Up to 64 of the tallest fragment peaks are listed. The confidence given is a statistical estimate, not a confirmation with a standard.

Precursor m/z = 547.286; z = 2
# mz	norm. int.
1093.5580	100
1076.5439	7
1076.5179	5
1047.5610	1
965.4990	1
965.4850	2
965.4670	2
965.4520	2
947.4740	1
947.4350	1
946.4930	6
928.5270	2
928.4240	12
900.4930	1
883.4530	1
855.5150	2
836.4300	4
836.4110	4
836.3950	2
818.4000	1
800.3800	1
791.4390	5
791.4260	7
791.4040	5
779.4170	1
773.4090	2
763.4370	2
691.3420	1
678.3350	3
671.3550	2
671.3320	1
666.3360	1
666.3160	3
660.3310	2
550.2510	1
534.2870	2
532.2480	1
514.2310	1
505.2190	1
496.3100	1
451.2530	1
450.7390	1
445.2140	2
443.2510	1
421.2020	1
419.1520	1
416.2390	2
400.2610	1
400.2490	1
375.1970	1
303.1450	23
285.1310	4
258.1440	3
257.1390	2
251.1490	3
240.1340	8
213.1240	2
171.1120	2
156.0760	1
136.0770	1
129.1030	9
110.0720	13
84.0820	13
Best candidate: KEGISYLHF, firm, 99%
Elemental formula: C52H76N12O14
Calculated mass: 1092.5604 Da
Intensity explained: 65%
Cleavages seen: 6 of 8
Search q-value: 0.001
Protein's organism: Homo sapiens
Measured neutral mass: 1092.557 Da
Residues whose order the peaks leave open: S5-Y6, H8-F9
Peak annotations: 84.0820: immonium K-NH3; 110.0720: immonium H; 136.0770: immonium Y; 240.1340: b2-H2O; 258.1440: b2; 285.1310: y2-H2O; 303.1450: y2; 421.2020: internal GISY; 660.3310: b6-H2O; 666.3160: y5; 678.3350: b6; 763.4370: a7; 773.4090: b7-H2O; 779.4170: y6; 791.4260: b7; 836.4300: y7; 947.4740: y8-H2O; 965.4670: y8; 1093.5580: prec

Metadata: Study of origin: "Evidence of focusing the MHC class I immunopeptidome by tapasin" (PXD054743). The sample is from Homo sapiens. Sample conditions: strain: LCL 721.220; material: B-lymphoblast cell line; genotype: HLA-B*44:05 W147A mutant with tapasin; extract: MHC class I immunoaffinity purified peptides, acid eluted; fraction: 3. Protease treatment was omitted before the peptides were measured. Acquired on TripleTOF 5600.